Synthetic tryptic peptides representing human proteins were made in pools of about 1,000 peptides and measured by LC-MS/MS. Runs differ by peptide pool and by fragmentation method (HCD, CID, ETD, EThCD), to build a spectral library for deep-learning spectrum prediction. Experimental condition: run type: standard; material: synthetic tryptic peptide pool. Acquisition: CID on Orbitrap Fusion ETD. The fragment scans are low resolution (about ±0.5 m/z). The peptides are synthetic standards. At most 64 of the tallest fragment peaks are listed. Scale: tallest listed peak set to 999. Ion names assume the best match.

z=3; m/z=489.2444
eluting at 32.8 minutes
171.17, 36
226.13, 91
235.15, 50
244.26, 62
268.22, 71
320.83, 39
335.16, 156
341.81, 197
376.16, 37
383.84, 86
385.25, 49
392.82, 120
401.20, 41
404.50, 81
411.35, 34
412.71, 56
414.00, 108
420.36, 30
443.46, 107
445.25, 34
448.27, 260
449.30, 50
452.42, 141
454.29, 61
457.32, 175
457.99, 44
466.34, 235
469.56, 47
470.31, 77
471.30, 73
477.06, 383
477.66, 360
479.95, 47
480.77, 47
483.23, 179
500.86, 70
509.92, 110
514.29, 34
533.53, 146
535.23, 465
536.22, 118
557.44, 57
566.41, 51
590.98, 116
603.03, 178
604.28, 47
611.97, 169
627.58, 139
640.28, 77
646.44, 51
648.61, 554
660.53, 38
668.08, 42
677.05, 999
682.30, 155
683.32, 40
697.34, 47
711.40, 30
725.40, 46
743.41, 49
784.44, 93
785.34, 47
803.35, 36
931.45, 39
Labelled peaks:
335.16  y2 +C[Carbamidomethyl]R
448.27  y3 +I
535.23  y4 +S
682.30  y5 +F
341.81  y5²⁺
385.25  y6²⁺ +S
414.00  y7²⁺ +G
611.97  y11²⁺
244.26  b2 +DK
171.17  b3²⁺ +P
454.29  b4 +L
640.28  b6 +GE
320.83  b6²⁺
697.34  b7 +G
784.44  b8 +S
392.82  b8²⁺
931.45  b9 +F
466.34  b9²⁺
509.92  b10²⁺ +S
566.41  b11²⁺ +I
646.44  b12²⁺ +C[Carbamidomethyl]
603.03  y11-H2O²⁺
226.13  b2-H2O
383.84  b8-H2O²⁺
457.32  b9-H2O²⁺
449.30  y3+i
536.22  y4+i
683.32  y5+i
785.34  b8+i
Possible peptides: {"DKPLGEGSFSIC[Carbamidomethyl]R": "99%"}
Modified residues: carbamidomethylation on C12 | Precursor error: +5.6 ppm | Bond coverage: 10 of 12 | Measured neutral mass: 1464.711 Da | Order not fixed by the main ion series: D1-K2, G5-E6